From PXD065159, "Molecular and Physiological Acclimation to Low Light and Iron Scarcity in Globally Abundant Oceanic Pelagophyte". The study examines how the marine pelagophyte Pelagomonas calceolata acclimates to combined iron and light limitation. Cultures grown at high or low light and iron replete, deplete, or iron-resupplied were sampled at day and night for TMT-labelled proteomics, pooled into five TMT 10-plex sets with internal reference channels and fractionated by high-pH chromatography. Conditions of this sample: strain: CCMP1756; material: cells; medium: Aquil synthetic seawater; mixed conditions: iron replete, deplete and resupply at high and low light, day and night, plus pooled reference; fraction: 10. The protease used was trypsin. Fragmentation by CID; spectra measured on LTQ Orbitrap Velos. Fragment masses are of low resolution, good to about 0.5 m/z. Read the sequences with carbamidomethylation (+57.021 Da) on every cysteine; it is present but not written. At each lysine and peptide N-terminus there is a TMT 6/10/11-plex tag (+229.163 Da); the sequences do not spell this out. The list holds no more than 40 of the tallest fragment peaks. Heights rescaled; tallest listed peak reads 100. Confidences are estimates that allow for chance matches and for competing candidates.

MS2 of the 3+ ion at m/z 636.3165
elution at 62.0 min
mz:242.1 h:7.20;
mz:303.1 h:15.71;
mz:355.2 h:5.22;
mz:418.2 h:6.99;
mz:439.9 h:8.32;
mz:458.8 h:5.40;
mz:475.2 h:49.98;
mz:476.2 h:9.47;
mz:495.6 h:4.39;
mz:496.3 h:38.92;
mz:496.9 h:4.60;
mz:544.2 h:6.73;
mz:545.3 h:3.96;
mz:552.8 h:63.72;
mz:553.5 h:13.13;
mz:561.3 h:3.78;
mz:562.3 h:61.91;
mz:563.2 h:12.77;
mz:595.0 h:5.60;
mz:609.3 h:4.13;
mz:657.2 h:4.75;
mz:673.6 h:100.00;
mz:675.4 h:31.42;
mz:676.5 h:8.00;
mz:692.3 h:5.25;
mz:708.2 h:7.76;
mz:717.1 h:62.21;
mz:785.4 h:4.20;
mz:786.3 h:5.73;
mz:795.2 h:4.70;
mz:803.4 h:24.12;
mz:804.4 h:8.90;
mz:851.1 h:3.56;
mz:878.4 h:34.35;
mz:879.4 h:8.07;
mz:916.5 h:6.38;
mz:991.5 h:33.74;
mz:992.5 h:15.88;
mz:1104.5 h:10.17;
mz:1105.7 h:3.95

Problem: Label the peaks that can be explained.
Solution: 673.6 [b10 2+] | 552.8 [b8 2+] | 717.1 [b11 2+] | 562.3 [y5] | 475.2 [y4] | 496.3 [b7 2+] | 878.4 [b6] | 991.5 [b7] | 675.4 [y6] | 803.4 [y7] | 992.5 [b7 13C] | 303.1 [y2] | 563.2 [y5 13C] | 1104.5 [b8] | 476.2 [y4 13C] | 804.4 [y7 13C] | 439.9 [b6 2+] | 879.4 [b6 13C] | 676.5 [y6 13C] | 418.2 [y3] | 916.5 [y8] | 786.3 [y7-NH3] | 458.8 [y8 2+] | 692.3 [b4] | 785.4 [y7-H2O] | 1105.7 [b8 13C] | 561.3 [b3]

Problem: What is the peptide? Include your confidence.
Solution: DSEMGEIIQLSGDQR (0.99)

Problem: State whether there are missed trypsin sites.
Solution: No missed sites.

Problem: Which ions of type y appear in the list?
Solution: y2, y3, y4, y5, y6, y7 and y8.

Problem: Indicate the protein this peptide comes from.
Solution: SUI1 domain-containing protein (PCAL00307_LOCUS22632, A0A7S4A8F8), residues 139 to 153 (not unique: other genes encoding it, 1).